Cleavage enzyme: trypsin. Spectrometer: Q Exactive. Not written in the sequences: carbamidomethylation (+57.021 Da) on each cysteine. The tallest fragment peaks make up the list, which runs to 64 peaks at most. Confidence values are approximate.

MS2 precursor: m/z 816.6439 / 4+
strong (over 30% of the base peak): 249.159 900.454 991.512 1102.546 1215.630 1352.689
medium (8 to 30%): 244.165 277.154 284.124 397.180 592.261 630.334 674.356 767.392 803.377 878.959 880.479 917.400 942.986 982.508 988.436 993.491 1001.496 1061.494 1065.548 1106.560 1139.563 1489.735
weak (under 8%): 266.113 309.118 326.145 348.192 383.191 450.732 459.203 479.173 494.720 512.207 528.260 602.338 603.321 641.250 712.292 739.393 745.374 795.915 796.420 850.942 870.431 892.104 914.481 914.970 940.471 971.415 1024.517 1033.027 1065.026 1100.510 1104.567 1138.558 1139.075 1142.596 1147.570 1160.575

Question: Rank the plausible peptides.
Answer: {"IYAEDPNNAFM(ox)PGAGPLHHLTTPEASQNVR": "confident, 99%"}

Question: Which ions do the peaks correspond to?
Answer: [(603.321, "y5"), (674.356, "y6"), (900.454, "y8"), (450.732, "y8++"), (1001.496, "y9"), (1102.546, "y10"), (1215.630, "y11"), (1352.689, "y12"), (1489.735, "y13"), (745.374, "y13++"), (878.959, "y16++"), (914.481, "y17++"), (942.986, "y18++"), (991.512, "y19++"), (1065.026, "y20++"), (1138.558, "y21++"), (277.154, "b2"), (348.192, "b3"), (592.261, "b5"), (917.400, "b8"), (988.436, "b9"), (982.508, "y19-H2O++"), (1033.027, "y20-CH4SO++"), (1106.560, "y21-CH4SO++"), (971.415, "b9-NH3"), (249.159, "a2"), (326.145, "internal PNN"), (397.180, "internal PNNA"), (479.173, "internal YAED")]